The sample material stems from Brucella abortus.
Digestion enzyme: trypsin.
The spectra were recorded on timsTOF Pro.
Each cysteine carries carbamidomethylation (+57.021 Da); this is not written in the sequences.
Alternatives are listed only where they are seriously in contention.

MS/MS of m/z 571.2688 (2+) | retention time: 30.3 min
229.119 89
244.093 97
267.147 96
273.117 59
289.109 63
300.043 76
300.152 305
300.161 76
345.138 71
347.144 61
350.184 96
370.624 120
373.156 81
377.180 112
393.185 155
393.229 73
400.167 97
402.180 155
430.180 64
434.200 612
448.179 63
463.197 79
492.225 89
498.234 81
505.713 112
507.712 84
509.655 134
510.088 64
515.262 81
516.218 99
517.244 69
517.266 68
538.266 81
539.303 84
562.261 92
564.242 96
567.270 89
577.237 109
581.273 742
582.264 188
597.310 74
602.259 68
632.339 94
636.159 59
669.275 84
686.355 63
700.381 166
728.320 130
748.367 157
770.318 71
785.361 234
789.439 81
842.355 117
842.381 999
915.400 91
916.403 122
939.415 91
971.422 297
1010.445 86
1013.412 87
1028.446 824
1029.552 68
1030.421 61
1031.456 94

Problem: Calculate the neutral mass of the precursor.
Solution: With 1.00728 as the proton mass, (m/z − 1.00728) × 2 = 1140.523 Da.

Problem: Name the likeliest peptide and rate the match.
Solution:
1. IGEGGFFGSDR (confident)

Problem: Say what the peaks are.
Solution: 244.09 -> internal GEG; 273.12 -> y2-17; 300.15 -> b3; 377.18 -> y3; 393.19 -> y7^2; 434.20 -> y4; 505.71 -> y10-18^2; 562.26 -> precursor-18^2; 564.24 -> y5-17; 581.27 -> y5; 785.36 -> y7; 842.38 -> y8; 971.42 -> y9; 1010.45 -> y10-18; 1028.45 -> y10

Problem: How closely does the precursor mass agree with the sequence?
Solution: The mass error is +2.7 ppm, as the calculated m/z is 571.2673.

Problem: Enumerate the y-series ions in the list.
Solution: y3, y4, y5, y7, y8, y9 and y10.

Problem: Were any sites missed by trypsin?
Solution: Count: 0.

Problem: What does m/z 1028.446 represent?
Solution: m/z 1028.446 represents y10, namely the last 10 residues (GEGGFFGSDR), charge 1+.